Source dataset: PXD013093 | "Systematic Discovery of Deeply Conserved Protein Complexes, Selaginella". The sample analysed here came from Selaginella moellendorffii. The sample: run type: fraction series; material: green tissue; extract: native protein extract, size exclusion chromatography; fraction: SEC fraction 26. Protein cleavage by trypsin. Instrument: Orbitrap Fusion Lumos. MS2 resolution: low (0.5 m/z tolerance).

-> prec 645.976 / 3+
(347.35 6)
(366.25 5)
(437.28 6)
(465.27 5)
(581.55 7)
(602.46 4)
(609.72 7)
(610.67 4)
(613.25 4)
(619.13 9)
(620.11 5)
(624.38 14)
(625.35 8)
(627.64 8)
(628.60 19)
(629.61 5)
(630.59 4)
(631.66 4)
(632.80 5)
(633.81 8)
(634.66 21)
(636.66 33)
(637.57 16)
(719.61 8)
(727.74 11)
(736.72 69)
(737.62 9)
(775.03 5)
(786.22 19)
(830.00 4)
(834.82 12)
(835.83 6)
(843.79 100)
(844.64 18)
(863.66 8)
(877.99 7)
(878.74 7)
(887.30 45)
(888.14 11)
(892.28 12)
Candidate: YSDVPHINM[+15.9949]GSGSEVSIK (confidence 0.99)
PTMs: oxidation on M9 | Matched intensity: 46% | Backbone bonds with an ion: 6 of 17 | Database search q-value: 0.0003
Fragment ions:
ion	m/z
y3	347.35
b3	366.25
b4	465.27
y12 2+	619.13
y14 2+	736.72
y15 2+ or b15-H2O 2+	786.22
y16 2+	843.79
y17 2+	887.30